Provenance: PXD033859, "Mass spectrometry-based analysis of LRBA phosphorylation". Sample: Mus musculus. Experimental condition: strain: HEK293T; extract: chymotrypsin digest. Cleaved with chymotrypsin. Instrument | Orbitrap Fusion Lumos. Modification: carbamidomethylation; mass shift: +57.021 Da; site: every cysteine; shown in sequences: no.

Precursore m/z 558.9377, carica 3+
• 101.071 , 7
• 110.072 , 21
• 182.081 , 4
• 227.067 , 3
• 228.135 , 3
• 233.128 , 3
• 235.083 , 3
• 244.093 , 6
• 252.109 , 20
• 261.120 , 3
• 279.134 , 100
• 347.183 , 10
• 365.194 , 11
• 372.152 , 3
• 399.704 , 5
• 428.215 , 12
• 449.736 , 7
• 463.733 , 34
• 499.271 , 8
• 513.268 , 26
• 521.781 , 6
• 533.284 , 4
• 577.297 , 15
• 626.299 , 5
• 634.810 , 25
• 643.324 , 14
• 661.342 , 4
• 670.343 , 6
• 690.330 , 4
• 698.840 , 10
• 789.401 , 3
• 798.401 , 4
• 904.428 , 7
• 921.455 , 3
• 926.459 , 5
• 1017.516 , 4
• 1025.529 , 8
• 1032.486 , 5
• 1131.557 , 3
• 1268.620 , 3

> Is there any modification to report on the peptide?
The answer is no.

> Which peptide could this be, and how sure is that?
{"HNLPAHQGAVQDQPY": 0.99}

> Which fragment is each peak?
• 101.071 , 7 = immonium Q
• 110.072 , 21 = immonium H
• 182.081 , 4 = y(1)
• 227.067 , 3 = unassigned
• 228.135 , 3 = internal-NL
• 233.128 , 3 = unassigned
• 235.083 , 3 = b(2)-NH3
• 244.093 , 6 = internal-QD
• 252.109 , 20 = b(2)
• 261.120 , 3 = unassigned
• 279.134 , 100 = y(2)
• 347.183 , 10 = b(3)-H2O
• 365.194 , 11 = b(3)
• 372.152 , 3 = internal-QDQ
• 399.704 , 5 = b(7)^2
• 428.215 , 12 = b(8)^2
• 449.736 , 7 = unassigned
• 463.733 , 34 = b(9)^2
• 499.271 , 8 = unassigned
• 513.268 , 26 = b(10)^2
• 521.781 , 6 = unassigned
• 533.284 , 4 = b(5)
• 577.297 , 15 = b(11)^2
• 626.299 , 5 = b(12)-NH3^2
• 634.810 , 25 = b(12)^2
• 643.324 , 14 = unassigned
• 661.342 , 4 = unassigned
• 670.343 , 6 = b(6)
• 690.330 , 4 = b(13)-NH3^2
• 698.840 , 10 = b(13)^2
• 789.401 , 3 = unassigned
• 798.401 , 4 = b(7)
• 904.428 , 7 = unassigned
• 921.455 , 3 = unassigned
• 926.459 , 5 = b(9)
• 1017.516 , 4 = unassigned
• 1025.529 , 8 = b(10)
• 1032.486 , 5 = unassigned
• 1131.557 , 3 = unassigned
• 1268.620 , 3 = b(12)

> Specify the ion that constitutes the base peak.
The peak at m/z 279.134 is the ion y(2), which here means the last 2 residues (PY), charge 1+.

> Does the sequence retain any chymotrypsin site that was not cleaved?
Zero.